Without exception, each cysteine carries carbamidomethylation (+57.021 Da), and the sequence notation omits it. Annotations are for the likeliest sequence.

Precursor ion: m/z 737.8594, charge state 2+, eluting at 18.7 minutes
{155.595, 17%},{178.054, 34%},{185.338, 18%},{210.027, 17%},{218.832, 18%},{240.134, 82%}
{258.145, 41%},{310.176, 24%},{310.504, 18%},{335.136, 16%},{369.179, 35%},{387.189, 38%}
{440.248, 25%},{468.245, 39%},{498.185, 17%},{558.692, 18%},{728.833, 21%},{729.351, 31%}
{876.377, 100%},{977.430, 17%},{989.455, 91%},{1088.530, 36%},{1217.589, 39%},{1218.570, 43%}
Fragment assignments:
  310.176 y2 +YK
  876.377 y7
  989.455 y8 +I
  1088.530 y9 +V
  258.145 b2 +EK
  387.189 b3 +E
  240.134 b2-H2O
  369.179 b3-H2O
  468.245 b4-H2O
  729.351 precursor-NH3^2
ID: EKEVISSNDYYK
Conf.: high, 90%
Modifications: none; Precursor error: +3.7 ppm; Intensity explained: 62%; Backbone bonds with an ion: 5 of 11

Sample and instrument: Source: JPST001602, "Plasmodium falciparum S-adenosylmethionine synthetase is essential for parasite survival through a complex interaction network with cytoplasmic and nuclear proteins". Conditions of this sample: organism: Plasmodium falciparum; strain: NF54; extract: streptavidin pull-down of biotinylated proteins; method: nanoLC-MS/MS Orbitrap Exploris 480 DDA positive mode. Proteolysis: trypsin. Fragmentation used: HCD.